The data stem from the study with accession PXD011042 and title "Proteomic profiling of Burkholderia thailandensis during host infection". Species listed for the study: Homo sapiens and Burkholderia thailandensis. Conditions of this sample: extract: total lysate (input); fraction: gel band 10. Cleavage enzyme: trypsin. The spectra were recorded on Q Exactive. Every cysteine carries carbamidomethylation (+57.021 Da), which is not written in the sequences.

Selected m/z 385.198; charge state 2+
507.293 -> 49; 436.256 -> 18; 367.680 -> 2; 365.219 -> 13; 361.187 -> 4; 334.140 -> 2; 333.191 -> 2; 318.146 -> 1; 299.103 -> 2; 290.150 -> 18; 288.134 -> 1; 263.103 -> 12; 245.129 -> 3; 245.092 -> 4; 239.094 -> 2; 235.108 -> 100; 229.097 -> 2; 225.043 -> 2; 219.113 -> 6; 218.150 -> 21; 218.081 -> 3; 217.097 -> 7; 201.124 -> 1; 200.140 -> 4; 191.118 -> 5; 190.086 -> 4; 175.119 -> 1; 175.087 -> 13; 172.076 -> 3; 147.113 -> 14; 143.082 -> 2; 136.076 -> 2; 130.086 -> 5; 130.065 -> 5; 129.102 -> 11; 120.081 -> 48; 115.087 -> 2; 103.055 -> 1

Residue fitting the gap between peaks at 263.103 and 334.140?
The observed gap, 71.037, agrees with the residue mass of alanine (A), 71.037.

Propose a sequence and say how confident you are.
* DFAAFAK (very high, 99%)

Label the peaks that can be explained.
147.113 is y1 | 218.150 is y2 | 365.219 is y3 | 436.256 is y4 | 507.293 is y5 | 263.103 is b2 | 334.140 is b3 | 129.102 is y1-H2O | 130.086 is y1-NH3 | 200.140 is y2-H2O | 201.124 is y2-NH3 | 245.092 is b2-H2O | 235.108 is a2 | 115.087 is int AA-CO | 143.082 is int AA | 191.118 is int FA-CO | 219.113 is int FA | 290.150 is int FAA | 361.187 is int AAFA | 120.081 is F immonium

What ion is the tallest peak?
The peak at m/z 235.108 is a2: the first 2 residues (DF), charge 1+, minus CO.

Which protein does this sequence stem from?
SirA-like family protein (C7S16_0329, A0AAW9D5P9, Burkholderia thailandensis), residues 46 to 52.

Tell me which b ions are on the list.
b2 and b3.